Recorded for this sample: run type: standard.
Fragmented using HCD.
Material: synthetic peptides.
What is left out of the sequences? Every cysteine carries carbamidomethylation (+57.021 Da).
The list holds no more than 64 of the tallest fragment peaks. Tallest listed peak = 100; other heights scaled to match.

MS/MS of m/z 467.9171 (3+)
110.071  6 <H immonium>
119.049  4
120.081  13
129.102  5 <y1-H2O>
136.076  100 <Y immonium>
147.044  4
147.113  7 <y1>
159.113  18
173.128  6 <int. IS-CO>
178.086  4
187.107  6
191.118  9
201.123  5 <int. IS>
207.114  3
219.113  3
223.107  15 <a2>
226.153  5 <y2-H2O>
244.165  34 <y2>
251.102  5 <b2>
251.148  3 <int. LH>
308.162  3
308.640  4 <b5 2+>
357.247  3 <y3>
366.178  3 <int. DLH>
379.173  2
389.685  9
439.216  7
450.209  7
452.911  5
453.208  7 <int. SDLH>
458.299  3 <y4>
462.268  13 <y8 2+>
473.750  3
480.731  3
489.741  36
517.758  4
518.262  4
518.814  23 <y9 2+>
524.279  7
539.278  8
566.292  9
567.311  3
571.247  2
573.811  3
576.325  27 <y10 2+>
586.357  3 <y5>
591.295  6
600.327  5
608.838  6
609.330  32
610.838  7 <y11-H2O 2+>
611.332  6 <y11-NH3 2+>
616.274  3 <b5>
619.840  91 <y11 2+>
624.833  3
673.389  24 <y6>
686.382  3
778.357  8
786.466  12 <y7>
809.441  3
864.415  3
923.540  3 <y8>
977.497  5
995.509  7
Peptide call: YSDLHISQTLPK
Confidence in the match: confident
Monoisotopic mass: 1400.7300 Da; Share of listed intensity explained: 62%; Bonds covered: 11 of 11; Order not fixed by the main ion series: none